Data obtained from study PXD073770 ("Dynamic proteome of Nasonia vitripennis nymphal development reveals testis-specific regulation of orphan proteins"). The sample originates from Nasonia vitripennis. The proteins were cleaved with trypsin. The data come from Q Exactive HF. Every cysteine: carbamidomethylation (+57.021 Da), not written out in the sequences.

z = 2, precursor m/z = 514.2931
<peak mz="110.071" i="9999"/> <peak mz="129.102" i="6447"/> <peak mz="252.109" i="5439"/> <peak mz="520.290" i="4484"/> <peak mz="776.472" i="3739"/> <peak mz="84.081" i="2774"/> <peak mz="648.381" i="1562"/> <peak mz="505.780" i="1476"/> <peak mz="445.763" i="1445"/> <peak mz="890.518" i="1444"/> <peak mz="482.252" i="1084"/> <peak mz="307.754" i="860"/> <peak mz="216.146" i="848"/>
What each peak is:
520.29  y_4
648.38  y_5
776.47  y_6
890.52  y_7
445.76  y_7²⁺
252.11  b_2
505.78  precursor-NH3²⁺
84.08  K-NH3 immonium
110.07  H immonium
First choice: HNKKPTFR
Confidence: near certain
Elemental formula: C46H74N16O11
Error: -0.6 ppm
Measured neutral mass: 1026.572 Da
Order not shown by the fragments: P5-R8